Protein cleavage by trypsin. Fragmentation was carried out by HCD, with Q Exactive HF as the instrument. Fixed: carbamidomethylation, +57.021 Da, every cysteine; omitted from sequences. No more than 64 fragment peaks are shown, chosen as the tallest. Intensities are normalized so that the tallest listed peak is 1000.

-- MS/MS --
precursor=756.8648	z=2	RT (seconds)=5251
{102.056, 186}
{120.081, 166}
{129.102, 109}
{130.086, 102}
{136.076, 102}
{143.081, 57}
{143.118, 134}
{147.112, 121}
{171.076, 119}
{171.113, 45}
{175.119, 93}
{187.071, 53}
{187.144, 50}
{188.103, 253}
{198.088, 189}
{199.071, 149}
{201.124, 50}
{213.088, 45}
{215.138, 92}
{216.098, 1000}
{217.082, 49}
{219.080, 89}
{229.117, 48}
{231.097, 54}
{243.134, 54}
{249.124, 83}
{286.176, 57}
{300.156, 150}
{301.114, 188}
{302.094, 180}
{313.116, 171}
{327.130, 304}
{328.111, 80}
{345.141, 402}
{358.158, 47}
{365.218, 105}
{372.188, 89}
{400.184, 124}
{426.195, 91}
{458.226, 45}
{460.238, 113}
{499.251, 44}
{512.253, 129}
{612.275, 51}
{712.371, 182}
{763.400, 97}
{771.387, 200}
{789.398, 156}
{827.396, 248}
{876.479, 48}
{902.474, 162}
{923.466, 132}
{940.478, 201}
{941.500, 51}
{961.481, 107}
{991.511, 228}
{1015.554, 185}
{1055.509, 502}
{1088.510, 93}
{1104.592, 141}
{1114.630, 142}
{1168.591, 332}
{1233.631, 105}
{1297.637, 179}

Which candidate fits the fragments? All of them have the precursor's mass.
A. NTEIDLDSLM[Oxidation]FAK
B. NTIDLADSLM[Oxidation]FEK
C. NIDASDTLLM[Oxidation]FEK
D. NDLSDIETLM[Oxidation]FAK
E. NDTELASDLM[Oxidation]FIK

A
Matched b and y ions by option: 12 for A, 3 for B, 1 for C, 3 for D and 2 for E.

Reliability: high, 99%
Marked peaks: y1+ = 147.112, y3+ = 365.218, y4+ = 512.253, y6+ = 712.371, y7+ = 827.396, y8+ = 940.478, y9+ = 1055.509, y10+ = 1168.591, y11+ = 1297.637, b2+ = 216.098, b3+ = 345.141, b4+ = 458.226, y1-H2O+ = 129.102, y1-NH3+ = 130.086, y2-NH3+ = 201.124, y7-CH4SO+ = 763.400, y8-CH4SO+ = 876.479, y9-CH4SO+ = 991.511, y10-CH4SO+ = 1104.592, y11-CH4SO+ = 1233.631, b2-H2O+ = 198.088, b2-NH3+ = 199.071, b3-H2O+ = 327.130, b3-NH3+ = 328.111, a2+ = 188.103, int(TE-H2O) = 213.088, int(EI-CO) = 215.138, int(ID) = 229.117, int(TE) = 231.097, int(EI) = 243.134, int(EID) = 358.158, E immonium = 102.056, F immonium = 120.081
Apparently also in the isolation window: GENVVLIGELDVEK [z=2] - b2+ = 187.071, b3+ = 301.114, b4+ = 400.184, b5+ = 499.251, y7+ = 789.398, y10+ = 1114.630